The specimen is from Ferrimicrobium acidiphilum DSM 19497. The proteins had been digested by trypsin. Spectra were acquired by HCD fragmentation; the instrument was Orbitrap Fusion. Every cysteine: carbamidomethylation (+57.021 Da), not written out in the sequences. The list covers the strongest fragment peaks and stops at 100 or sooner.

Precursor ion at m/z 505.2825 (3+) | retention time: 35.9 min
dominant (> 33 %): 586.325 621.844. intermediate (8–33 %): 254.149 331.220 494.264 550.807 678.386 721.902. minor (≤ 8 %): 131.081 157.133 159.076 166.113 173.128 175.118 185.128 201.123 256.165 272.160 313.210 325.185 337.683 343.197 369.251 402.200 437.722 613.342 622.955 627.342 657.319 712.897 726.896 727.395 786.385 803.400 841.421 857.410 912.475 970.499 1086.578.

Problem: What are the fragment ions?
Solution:
175.118,y1 +R
331.220,y2 +R
166.113,y2++
337.683,y5++ +EVD
803.400,y6 +E
402.200,y6++
437.722,y7++ +A
494.264,y8++ +L
550.807,y9++ +L
586.325,y10++ +A
621.844,y11++ +A
678.386,y12++ +I
721.902,y13++ +S
159.076,b2 +AS
272.160,b3 +I
343.197,b4 +A
313.210,y2-H2O
857.410,y7-NH3
970.499,y8-NH3
712.897,y13-H2O++
254.149,b3-H2O
325.185,b4-H2O
131.081,a2
157.133,int. IA-CO
173.128,int. SI-CO
185.128,int. IA
201.123,int. SI
256.165,int. IAA
369.251,int. IAAL

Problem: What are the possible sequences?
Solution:
1) ASIAALLAEEVDRR, probability 99%